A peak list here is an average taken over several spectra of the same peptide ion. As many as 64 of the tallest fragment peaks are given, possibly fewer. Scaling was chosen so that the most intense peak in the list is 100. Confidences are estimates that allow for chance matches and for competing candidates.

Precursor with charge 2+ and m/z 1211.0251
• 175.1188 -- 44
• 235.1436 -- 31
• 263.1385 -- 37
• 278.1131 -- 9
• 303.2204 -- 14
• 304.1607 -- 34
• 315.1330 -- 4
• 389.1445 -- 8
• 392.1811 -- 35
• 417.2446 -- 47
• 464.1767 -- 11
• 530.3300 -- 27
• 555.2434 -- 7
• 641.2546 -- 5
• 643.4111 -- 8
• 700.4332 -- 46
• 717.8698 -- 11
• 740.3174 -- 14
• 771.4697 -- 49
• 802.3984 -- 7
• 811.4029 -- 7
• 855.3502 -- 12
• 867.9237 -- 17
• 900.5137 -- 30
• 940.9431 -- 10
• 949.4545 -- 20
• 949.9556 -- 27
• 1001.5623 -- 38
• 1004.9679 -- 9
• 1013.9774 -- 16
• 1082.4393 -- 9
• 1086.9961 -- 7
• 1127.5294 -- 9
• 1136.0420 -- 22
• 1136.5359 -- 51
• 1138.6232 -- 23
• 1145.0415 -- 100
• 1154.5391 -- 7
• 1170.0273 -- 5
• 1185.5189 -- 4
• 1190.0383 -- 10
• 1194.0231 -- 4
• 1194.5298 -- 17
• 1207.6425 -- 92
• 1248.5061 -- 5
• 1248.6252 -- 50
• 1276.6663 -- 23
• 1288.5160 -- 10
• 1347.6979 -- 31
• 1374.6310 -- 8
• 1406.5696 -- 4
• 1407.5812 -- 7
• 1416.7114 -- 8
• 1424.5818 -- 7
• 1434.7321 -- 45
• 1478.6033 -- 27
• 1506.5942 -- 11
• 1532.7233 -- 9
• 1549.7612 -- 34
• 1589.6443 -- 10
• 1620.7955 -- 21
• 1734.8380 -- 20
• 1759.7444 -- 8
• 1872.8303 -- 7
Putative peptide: VYEYNADSAS(+79.97)CHTEAGLILER [favoured, 75%]; alternatively VYEYNADS(+79.97)ASCHTEAGLILER [outside chance, 25%]
Too few site-determining ions to place the modification firmly.
Taxon: Escherichia coli
Assigned peaks for the leading candidate:
y1 175.1188
a2 235.1436
b2 263.1385
y2 304.1607
b3 392.1811
y3 417.2446
int(YNAD) 464.1767
y4 530.3300
b4 555.2434
y5 643.4111
y6 700.4332
b6 740.3174
y7 771.4697
b7 855.3502
y8 900.5137
y9 1001.5623
b10-98 1082.4393
y10 1138.6232

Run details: Derived from Escherichia coli. The experiment used HCD for fragmentation.